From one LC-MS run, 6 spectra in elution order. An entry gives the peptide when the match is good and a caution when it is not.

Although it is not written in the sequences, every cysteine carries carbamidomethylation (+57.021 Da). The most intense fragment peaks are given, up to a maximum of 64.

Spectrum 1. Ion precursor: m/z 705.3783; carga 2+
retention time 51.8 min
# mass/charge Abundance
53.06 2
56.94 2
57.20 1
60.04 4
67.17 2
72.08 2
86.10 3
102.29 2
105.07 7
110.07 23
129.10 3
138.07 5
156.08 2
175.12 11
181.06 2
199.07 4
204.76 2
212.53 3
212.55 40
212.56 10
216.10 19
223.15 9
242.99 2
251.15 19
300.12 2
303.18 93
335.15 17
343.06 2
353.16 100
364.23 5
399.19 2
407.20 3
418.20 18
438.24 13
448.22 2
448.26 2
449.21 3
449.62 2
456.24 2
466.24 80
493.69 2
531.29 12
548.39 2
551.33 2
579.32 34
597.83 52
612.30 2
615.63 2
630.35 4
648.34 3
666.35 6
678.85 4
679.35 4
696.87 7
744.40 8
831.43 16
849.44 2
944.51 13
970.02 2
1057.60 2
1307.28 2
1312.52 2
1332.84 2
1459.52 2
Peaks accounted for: 175.12 [y1 +R] | 303.18 [y2 +Q] | 418.20 [y3 +D] | 531.29 [y4 +I] | 630.35 [y5 +V] | 744.40 [y6 +N] | 831.43 [y7 +S] | 944.51 [y8 +L] | 1057.60 [y9 +I] | 597.83 [y10 2+ +H] | 216.10 [b2 +SQ] | 353.16 [b3 +H] | 466.24 [b4 +I] | 579.32 [b5 +L] | 666.35 [b6 +S] | 199.07 [b2-NH3] | 335.15 [b3-H2O] | 448.22 [b4-H2O] | 449.21 [b4-NH3] | 648.34 [b6-H2O] | 60.04 [a1] | 438.24 [a4] | 551.33 [a5] | 696.87 [precursor-NH3 2+] | 223.15 [HI-CO internal] | 251.15 [HI internal] | 364.23 [HIL internal] | 456.24 [VIDQ internal] | 72.08 [V immonium] | 86.10 [L/I immonium] | 110.07 [H immonium]
Proposed sequence: SQHILSNVIDQR
Reliability: 0.99
Lower-ranked matches: none
Formula: C59H100N20O20; Monoisotopic mass: 1408.7423 Da; Error: -0.2 ppm; Residues the ladder does not order: S1-Q2

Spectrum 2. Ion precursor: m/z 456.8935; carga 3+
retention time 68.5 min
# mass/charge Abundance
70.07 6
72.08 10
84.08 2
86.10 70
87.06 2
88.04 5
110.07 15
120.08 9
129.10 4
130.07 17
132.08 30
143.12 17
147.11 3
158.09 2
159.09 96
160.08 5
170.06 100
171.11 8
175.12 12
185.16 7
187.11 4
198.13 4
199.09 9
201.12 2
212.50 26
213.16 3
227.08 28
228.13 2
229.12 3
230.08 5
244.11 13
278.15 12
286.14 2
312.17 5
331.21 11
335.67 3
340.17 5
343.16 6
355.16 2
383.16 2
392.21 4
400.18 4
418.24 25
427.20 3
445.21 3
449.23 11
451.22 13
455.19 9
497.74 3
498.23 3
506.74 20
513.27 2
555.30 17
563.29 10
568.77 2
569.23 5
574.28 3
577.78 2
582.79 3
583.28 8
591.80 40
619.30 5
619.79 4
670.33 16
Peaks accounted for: 175.12 [y1 +R] | 331.21 [y3 +GV] | 418.24 [y4 +S] | 555.30 [y5 +H] | 278.15 [y5 2+] | 670.33 [y6 +D] | 335.67 [y6 2+] | 392.21 [y7 2+ +L] | 449.23 [y8 2+ +N] | 506.74 [y9 2+ +D] | 563.29 [y10 2+ +L] | 591.80 [y11 2+ +G] | 244.11 [b2 +WG] | 158.09 [y1-NH3] | 497.74 [y9-H2O 2+] | 498.23 [y9-NH3 2+] | 582.79 [y11-H2O 2+] | 583.28 [y11-NH3 2+] | 569.23 [b5-NH3] | 451.22 [precursor-NH3 3+] | 143.12 [GL-CO internal] | 171.11 [GL internal] | 201.12 [LD-CO internal] | 228.13 [NL internal] | 229.12 [LD internal] | 230.08 [DN internal] | 286.14 [GLD internal] | 343.16 [LDN internal] | 400.18 [GLDN internal] | 72.08 [V immonium] | 86.10 [L/I immonium] | 87.06 [N immonium] | 88.04 [D immonium] | 110.07 [H immonium] | 159.09 [W immonium]
Proposed sequence: WGLDNLDHSGVR
Reliability: 0.99
Lower-ranked matches: none
Formula: C59H89N19O19; Monoisotopic mass: 1367.6582 Da; Error: +0.3 ppm; Residues the ladder does not order: G10-V11

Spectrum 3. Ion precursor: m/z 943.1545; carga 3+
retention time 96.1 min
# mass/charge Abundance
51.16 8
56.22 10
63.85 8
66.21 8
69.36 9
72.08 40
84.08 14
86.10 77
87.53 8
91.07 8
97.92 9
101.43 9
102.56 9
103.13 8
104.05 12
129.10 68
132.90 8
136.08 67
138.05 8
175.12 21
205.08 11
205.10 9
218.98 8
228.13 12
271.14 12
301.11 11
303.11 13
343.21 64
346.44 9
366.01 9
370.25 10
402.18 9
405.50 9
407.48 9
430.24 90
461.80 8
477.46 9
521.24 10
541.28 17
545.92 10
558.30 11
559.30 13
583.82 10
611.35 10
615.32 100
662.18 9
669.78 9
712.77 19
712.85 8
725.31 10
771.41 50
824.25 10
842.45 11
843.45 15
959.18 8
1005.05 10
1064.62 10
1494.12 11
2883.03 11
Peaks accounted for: 175.12 [y1 +R] | 343.21 [y3 +PA] | 430.24 [y4 +S] | 558.30 [y5 +Q] | 615.32 [y6 +G] | 771.41 [y8 +GV] | 842.45 [y9 +A] | 370.25 [b4] | 541.28 [b10 2+] | 271.14 [y5-NH3 2+] | 228.13 [QV internal] | 303.11 [MGN internal] | 402.18 [MGNV internal] | 72.08 [V immonium] | 84.08 [K-NH3 immonium] | 86.10 [L/I immonium] | 104.05 [M immonium] | 136.08 [Y immonium]
Proposed sequence: AGIKPEQVEELYMGNVVQAGVGQSPAR
Reliability: 0.90
Lower-ranked matches: none
Formula: C122H199N35O40S; Monoisotopic mass: 2826.4334 Da; Error: +2.9 ppm; Residues the ladder does not order: A1-K4, P5-E10, L11-Q18, G20-V21, P25-A26

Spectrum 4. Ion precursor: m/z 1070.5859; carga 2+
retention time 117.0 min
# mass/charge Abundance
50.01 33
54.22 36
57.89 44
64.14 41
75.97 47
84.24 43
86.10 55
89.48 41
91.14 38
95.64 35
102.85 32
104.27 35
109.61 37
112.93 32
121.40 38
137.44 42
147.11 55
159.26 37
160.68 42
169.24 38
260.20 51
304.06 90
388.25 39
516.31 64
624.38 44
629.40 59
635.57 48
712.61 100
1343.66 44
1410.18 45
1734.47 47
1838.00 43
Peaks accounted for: 147.11 [y1 +K] | 260.20 [y2 +I] | 388.25 [y3 +Q] | 516.31 [y4 +Q] | 629.40 [y5 +I] | 1838.00 [y17-NH3] | 86.10 [L/I immonium]
Proposed sequence: VEGNGITSEAQALQLIQQIK
Reliability: 0.90
Lower-ranked matches: none
Formula: C92H158N26O32; Monoisotopic mass: 2139.1535 Da; Error: +1.7 ppm; Residues the ladder does not order: V1-L15

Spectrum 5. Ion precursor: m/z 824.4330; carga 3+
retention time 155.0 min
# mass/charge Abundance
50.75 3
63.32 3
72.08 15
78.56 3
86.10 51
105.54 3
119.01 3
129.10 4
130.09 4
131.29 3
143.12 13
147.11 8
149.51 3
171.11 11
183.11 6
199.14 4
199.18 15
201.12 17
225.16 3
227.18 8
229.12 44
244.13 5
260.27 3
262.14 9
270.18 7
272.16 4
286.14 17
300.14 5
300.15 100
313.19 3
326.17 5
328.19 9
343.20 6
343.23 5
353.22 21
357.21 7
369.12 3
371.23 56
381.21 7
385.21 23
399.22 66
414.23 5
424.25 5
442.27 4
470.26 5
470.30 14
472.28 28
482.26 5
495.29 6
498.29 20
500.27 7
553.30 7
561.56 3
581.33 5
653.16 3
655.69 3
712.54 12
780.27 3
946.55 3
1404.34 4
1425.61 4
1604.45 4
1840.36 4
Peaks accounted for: 147.11 [y1 +K] | 262.14 [y2 +D] | 472.28 [y4 +PI] | 229.12 [b2 +LD] | 300.15 [b3 +A] | 399.22 [b4 +V] | 498.29 [b5 +V] | 129.10 [y1-H2O] | 130.09 [y1-NH3] | 244.13 [y2-H2O] | 357.21 [y3-H2O] | 381.21 [b4-H2O] | 581.33 [b6-H2O] | 201.12 [a2] | 272.16 [a3] | 371.23 [a4] | 470.30 [a5] | 143.12 [AV-CO internal] | 171.11 [AV internal] | 199.14 [VV internal] | 270.18 [AVV internal] | 286.14 [DAV internal] | 313.19 [AAGI internal] | 326.17 [PID internal] | 343.20 [VTAA internal] | 385.21 [DAVV internal] | 72.08 [V immonium] | 86.10 [L/I immonium]
Proposed sequence: LDAVVTAAGIVENFVAHEYPIDK
Reliability: 0.90
Lower-ranked matches: none
Formula: C113H175N27O35; Monoisotopic mass: 2470.2744 Da; Error: +1.1 ppm; Residues the ladder does not order: L1-D2, T6-Y19, P20-I21

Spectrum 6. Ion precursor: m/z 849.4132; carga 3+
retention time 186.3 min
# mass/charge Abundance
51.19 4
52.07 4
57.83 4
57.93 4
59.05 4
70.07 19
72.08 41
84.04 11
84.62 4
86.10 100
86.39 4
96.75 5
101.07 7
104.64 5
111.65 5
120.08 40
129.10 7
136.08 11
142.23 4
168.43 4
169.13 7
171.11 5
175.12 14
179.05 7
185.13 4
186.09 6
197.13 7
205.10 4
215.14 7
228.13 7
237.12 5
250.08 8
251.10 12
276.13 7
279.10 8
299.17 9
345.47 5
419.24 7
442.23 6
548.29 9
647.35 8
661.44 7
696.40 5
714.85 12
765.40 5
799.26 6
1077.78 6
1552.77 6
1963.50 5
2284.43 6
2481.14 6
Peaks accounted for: 175.12 [y1 +R] | 419.24 [y3 +LM] | 548.29 [y4 +E] | 647.35 [y5 +V] | 279.10 [b2 +DY] | 251.10 [a2] | 171.11 [LG internal] | 185.13 [LA internal] | 186.09 [AN internal] | 197.13 [TL-H2O internal] | 205.10 [GF internal] | 215.14 [TL internal] | 228.13 [NL internal] | 299.17 [ANL internal] | 72.08 [V immonium] | 84.04 [E-H2O immonium] | 86.10 [L/I immonium] | 120.08 [F immonium] | 136.08 [Y immonium]
Proposed sequence: DYSANLATLLGFGENADFVELMR
Reliability: 0.60
Lower-ranked matches: none

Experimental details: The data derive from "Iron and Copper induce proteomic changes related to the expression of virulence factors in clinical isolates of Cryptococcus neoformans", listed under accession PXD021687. The origin of the sample is Cryptococcus neoformans VNI. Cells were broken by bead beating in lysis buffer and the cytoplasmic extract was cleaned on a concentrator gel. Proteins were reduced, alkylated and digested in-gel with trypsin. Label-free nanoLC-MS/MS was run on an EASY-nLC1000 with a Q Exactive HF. The sample: strain: clinical isolate 2807 (VNI); material: cytoplasmic protein extract of yeast cells; medium: minimal medium. Protease: trypsin. Spectra from Q Exactive HF.